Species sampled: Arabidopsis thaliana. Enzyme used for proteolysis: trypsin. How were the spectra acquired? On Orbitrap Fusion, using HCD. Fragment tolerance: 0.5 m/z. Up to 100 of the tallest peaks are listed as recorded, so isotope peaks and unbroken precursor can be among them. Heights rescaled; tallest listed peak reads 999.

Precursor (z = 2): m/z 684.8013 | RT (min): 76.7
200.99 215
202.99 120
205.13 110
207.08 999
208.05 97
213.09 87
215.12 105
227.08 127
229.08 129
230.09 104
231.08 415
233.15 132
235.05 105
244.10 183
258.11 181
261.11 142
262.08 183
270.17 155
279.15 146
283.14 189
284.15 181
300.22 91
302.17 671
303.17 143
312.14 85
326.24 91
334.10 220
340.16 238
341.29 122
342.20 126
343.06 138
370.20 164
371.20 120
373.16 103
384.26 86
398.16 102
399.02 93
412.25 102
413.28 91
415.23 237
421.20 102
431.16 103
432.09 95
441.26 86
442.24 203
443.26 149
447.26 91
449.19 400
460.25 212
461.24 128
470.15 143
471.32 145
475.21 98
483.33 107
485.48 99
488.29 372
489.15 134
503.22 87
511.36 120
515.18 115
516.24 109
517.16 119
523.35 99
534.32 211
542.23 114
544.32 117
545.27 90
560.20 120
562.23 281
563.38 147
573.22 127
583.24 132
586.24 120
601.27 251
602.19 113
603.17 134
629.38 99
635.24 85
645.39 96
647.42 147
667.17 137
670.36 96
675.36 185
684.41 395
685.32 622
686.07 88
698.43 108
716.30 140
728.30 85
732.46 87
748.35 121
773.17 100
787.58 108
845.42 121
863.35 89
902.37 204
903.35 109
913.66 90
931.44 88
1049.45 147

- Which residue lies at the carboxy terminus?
  Threonine (T)

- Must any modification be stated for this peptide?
  No modifications to list.

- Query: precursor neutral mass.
  1367.588 Da, where the mass equals 2 times (m/z − 1.00728).

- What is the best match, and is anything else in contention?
    DDAWLDGEFIST [99%]

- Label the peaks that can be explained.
  - a2, 202.99
- y2, 207.08
- b2-H2O, 213.09
- b2, 231.08
- b3, 302.17
- a4, 460.25
- b4-H2O, 470.15
- b4, 488.29
- b4 iso1, 489.15
- b5-H2O, 583.24
- b5, 601.27
- b5 iso1, 602.19
- b6, 716.30
- b8, 902.37
- b8 iso1, 903.35
- b9, 1049.45

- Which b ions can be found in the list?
  b2, b3, b4, b5, b6, b8 and b9.

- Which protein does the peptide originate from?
  Malate dehydrogenase 1, cytoplasmic (MDH1, P93819), residues 216 to 227; number of other genes with the same peptide: 3.

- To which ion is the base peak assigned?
  m/z 207.08 is y2: the last 2 residues (ST), charge 1+.